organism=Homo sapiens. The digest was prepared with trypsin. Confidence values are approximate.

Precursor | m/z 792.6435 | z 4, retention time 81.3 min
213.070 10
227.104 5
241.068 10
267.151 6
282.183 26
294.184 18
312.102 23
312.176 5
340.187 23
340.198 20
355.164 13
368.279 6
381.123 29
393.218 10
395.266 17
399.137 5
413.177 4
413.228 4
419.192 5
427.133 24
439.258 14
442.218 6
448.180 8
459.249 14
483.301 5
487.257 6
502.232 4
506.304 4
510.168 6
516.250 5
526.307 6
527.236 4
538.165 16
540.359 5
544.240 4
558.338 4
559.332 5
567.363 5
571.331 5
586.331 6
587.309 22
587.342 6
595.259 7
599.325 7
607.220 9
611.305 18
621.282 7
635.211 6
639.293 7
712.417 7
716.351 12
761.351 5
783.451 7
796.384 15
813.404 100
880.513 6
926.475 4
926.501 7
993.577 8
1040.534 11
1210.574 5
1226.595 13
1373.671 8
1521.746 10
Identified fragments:
y2 +HR 312.176
y3 +F 459.249
y4 +Q 587.309
y5 +E 716.351
y6 +P 813.404
y7 +L 926.501
y8 +N 1040.534
y10 +GE 1226.595
y11 +F 1373.671
b2 +C(pyrocam)P 241.068
b3 +A 312.102
b4 +D 427.133
y3-NH3 442.218
y6-NH3 796.384
b5-H2O 538.165
b6-H2O 635.211
a2 213.070
a4 399.137
int EP 227.104
int PLA 282.183
int EPL 340.187
int PEQ 355.164
int PLAI 395.266
int PEIV 439.258
int PEQF 502.232
int PLAIM 526.307
int PEIVF 586.331
int PEQFH 639.293
Leading candidate: C(pyrocam)PADEPLAIMKPEIVFFGENLPEQFHR [0.40]
Neutral mass: 3166.545 Da